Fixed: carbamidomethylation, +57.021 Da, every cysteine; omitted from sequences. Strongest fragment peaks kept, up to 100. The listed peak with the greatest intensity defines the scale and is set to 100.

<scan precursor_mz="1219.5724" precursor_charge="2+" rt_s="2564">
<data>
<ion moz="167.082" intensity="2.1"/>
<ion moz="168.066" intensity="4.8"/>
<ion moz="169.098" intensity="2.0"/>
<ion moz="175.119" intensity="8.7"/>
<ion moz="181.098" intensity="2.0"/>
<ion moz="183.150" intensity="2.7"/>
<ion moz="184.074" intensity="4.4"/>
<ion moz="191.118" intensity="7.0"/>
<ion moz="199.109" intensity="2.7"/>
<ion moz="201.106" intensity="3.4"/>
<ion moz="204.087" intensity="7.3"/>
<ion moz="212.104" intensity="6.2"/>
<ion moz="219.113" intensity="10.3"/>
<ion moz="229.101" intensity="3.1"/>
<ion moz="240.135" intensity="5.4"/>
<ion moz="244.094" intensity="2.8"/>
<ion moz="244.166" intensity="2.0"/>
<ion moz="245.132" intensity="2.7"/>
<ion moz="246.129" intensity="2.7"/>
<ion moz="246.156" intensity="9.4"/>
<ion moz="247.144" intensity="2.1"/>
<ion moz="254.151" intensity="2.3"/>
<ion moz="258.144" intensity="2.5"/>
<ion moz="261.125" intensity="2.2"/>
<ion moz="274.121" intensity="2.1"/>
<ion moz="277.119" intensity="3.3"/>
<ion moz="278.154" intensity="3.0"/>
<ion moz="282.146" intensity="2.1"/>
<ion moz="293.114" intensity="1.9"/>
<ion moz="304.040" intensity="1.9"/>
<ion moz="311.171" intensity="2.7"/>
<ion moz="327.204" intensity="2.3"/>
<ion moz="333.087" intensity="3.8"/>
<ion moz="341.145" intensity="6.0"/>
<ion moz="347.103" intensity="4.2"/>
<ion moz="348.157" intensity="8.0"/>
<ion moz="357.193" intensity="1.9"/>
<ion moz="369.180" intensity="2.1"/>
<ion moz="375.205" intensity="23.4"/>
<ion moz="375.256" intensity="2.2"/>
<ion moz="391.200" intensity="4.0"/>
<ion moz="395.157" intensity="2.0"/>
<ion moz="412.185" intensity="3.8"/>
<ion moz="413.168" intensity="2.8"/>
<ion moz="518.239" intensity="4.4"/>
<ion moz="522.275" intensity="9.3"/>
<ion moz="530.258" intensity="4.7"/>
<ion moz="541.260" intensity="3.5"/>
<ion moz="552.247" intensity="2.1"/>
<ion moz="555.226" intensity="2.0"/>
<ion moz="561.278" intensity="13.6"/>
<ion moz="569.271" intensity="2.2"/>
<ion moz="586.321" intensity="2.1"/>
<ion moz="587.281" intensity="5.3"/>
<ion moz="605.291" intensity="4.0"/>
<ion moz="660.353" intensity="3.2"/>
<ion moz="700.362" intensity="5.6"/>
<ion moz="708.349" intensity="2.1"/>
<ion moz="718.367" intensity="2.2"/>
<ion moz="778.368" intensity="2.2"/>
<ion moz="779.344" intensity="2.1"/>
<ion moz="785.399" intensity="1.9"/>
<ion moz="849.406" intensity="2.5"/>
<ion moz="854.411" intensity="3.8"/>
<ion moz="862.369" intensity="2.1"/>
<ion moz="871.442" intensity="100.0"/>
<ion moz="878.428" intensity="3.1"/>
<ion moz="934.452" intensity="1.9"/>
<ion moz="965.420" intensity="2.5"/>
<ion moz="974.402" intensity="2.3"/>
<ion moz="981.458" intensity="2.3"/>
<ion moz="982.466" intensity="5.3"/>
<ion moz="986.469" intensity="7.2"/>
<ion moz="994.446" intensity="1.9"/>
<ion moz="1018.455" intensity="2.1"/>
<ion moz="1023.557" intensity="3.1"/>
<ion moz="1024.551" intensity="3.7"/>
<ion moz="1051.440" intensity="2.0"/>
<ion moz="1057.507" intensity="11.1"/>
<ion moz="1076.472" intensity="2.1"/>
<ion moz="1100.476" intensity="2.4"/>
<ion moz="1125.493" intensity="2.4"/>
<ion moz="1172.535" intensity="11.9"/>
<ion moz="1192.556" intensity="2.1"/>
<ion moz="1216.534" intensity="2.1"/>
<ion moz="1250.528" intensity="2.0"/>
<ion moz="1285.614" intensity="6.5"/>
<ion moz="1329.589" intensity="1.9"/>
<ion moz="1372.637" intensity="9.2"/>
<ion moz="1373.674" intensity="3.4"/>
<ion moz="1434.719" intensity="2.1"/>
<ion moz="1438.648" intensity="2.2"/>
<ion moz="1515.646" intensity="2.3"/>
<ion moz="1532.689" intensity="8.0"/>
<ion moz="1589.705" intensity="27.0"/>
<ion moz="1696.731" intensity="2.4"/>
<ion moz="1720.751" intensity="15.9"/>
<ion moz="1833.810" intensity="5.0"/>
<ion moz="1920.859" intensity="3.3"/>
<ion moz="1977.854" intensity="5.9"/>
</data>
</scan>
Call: AFELGSLMGCSIDADPNVWEAR (probable, 90%)
Mods: only the fixed ones
Molecular formula: C105H160N28O35S2
Precursor mass error: +10.7 ppm
Matched intensity: 65%
Cleavages seen: 19 of 21
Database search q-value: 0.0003
Measured neutral mass: 2437.130 Da
Order not shown by the fragments: A1-F2, P16-N17
Fragment assignments:
175.119	y1
191.118	a2
201.106	b2-H2O
212.104	int PN
219.113	b2
240.135	int LGS-H2O
245.132	int LM
246.156	y2
258.144	int LGS
277.119	int FE
311.171	int PNV
348.157	b3
357.193	y3-H2O
375.205	y3
561.278	y4
587.281	b6-H2O
605.291	b6
660.353	y5
700.362	b7-H2O
718.367	b7
849.406	b8
854.411	y7-NH3
871.442	y7
986.469	y8
1057.507	y9
1172.535	y10
1285.614	y11
1372.637	y12
1515.646	y13-NH3
1532.689	y13
1589.705	y14
1720.751	y15
1833.810	y16
1920.859	y17
1977.854	y18

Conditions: Derived from Trichuris suis. enzyme=trypsin. Spectra from Q Exactive.